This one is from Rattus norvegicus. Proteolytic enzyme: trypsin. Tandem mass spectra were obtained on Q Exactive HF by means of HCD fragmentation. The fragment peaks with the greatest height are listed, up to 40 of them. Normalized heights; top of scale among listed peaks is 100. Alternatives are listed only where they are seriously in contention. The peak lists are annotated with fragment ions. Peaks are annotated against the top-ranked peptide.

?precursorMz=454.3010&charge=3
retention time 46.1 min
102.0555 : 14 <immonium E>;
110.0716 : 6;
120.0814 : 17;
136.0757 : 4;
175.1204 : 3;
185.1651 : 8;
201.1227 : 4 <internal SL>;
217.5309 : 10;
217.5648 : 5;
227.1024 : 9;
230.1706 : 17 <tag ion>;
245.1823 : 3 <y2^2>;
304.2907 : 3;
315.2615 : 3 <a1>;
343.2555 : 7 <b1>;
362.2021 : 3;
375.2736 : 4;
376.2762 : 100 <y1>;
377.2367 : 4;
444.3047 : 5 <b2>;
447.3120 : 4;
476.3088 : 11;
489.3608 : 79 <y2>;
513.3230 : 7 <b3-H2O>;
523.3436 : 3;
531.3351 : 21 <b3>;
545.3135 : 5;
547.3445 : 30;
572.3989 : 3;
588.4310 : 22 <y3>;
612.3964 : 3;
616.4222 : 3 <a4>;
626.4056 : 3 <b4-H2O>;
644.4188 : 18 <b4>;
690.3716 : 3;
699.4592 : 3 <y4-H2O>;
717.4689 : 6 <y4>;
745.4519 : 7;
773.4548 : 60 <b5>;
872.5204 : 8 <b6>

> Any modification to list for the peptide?
Yes. Mods: a TMT 6/10/11-plex tag on the N-terminus and a TMT 6/10/11-plex tag on K8.

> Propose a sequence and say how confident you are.
#1 (+229.16)-ITSLEVIK(+229.16) - 99%

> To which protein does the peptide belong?
Platelet factor 4 (Pf4, P06765), residues 59 to 66; number of other genes with the same peptide: 1.